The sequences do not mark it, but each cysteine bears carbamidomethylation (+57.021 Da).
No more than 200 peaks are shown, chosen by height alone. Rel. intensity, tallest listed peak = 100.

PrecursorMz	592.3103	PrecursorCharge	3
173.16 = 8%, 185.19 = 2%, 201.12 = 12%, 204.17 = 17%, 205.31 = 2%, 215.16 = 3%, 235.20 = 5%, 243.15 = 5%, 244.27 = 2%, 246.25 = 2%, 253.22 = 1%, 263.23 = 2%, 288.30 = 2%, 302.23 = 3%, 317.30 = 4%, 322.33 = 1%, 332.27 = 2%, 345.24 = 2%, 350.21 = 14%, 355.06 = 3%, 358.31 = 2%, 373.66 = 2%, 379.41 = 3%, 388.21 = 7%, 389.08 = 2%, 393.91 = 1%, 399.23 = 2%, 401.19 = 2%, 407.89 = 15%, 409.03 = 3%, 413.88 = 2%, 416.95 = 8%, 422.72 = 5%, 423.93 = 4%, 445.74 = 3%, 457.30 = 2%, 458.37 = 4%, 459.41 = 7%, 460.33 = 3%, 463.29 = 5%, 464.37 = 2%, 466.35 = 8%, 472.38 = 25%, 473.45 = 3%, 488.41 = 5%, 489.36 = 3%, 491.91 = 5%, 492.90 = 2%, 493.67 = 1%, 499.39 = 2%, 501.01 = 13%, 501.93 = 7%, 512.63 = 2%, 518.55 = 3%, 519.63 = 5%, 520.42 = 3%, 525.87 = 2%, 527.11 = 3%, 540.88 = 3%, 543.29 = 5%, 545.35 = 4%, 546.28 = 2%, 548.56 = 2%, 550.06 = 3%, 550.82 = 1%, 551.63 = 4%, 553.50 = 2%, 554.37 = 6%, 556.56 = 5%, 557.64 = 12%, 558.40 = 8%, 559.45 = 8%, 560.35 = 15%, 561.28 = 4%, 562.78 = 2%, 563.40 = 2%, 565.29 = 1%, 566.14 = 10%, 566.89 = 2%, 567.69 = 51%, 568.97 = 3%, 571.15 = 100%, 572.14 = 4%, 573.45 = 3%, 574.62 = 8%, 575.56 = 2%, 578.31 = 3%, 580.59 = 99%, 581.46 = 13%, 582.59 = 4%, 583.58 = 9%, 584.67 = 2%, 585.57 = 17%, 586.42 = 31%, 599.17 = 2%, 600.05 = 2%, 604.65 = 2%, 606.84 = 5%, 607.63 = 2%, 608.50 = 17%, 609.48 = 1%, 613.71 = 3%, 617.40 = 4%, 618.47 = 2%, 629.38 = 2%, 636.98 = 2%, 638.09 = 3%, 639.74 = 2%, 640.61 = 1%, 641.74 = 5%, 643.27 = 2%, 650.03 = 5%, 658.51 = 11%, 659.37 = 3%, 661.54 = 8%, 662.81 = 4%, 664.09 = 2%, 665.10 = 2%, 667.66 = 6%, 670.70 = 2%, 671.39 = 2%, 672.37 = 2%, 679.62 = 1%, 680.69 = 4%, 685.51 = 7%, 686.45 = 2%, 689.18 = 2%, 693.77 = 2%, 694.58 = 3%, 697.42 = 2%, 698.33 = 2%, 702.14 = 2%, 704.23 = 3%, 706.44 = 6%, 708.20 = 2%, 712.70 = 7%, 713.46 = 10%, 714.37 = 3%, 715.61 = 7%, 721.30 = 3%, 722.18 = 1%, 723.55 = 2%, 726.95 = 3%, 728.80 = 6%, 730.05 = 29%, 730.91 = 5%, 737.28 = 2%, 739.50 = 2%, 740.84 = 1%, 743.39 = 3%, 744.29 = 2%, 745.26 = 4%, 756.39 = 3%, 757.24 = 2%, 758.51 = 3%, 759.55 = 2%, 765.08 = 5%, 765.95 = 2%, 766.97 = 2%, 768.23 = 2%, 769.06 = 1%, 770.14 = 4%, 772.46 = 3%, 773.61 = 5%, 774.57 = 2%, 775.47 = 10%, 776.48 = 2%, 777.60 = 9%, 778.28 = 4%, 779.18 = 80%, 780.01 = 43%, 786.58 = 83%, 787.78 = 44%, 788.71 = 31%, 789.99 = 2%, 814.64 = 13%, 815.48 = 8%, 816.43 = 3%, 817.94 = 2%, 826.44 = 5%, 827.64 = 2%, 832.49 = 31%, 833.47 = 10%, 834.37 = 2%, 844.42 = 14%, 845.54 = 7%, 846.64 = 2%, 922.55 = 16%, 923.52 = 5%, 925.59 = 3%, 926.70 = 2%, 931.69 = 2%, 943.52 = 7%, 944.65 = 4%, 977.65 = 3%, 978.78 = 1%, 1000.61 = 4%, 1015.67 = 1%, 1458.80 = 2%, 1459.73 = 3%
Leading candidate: SITDQLDAVGNTTAAIGK
Confidence: very strong
Precursor mass error: -1.0 ppm | Bond coverage: 9 of 17 | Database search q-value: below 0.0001
Peaks accounted for: 173.16 (a2+), 201.12 (b2+), 204.17 (y2+), 302.23 (b3+), 317.30 (y3+), 407.89 (y9-H2O++), 472.38 (b9++), 501.01 (b10++), 545.35 (b5+), 557.64 (b11++), 560.35 (y6+), 561.28 (y6+ 13C), 586.42 (precursor-H2O+++), 608.50 (b12++), 730.05 (b15++), 756.39 (b7-NH3+), 775.47 (y8+), 776.48 (y8+ 13C), 777.60 (b16-H2O++), 786.58 (b16++), 826.44 (b8-H2O+), 827.64 (b8-H2O+ 13C), 832.49 (y9+), 833.47 (y9+ 13C), 844.42 (b8+ or y17++), 943.52 (b9+), 944.65 (b9+ 13C)

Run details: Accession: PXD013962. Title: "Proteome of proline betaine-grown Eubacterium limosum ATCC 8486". Sample species: Eubacterium limosum. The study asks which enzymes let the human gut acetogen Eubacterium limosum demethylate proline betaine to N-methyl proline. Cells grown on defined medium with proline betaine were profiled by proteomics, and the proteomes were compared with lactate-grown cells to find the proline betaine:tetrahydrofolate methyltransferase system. Protein cleavage by trypsin. The measurements were made on Orbitrap Fusion. Fragment m/z values are accurate only to about 0.5.